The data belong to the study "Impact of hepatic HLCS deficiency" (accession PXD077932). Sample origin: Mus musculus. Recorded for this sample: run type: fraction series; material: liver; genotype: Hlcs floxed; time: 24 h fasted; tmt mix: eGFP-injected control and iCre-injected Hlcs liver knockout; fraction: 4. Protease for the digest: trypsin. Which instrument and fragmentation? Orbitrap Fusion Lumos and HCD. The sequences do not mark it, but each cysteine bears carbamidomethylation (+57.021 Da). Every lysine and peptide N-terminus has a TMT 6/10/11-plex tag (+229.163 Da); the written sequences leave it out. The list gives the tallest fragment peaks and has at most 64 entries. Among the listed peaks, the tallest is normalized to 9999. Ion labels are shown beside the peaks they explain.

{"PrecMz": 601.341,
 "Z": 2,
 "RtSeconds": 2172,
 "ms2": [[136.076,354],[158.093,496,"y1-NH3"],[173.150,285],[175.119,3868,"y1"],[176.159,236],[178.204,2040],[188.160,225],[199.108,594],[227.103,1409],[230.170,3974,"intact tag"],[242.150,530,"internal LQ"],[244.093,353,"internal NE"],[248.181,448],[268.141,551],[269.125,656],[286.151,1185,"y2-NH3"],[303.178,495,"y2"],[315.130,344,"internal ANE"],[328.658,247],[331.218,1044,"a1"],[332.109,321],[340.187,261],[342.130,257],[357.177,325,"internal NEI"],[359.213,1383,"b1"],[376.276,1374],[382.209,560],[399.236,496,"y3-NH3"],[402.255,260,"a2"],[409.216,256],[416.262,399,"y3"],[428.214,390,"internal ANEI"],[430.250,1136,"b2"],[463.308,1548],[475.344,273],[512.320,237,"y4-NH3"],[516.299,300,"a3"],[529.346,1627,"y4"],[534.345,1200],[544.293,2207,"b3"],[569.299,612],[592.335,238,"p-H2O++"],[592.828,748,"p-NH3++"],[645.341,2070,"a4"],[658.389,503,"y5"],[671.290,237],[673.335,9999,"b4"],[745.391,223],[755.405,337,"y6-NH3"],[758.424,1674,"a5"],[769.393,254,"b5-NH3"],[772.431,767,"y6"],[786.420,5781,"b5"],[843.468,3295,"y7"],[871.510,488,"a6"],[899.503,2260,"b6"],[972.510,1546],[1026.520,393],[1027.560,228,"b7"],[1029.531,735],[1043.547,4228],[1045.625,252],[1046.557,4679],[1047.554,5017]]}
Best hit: EANEILQR (confident)
Calculated mass: 1200.6665 Da; Explained intensity: 62%; Observed mass: 1200.667 Da; Order not shown by the fragments: none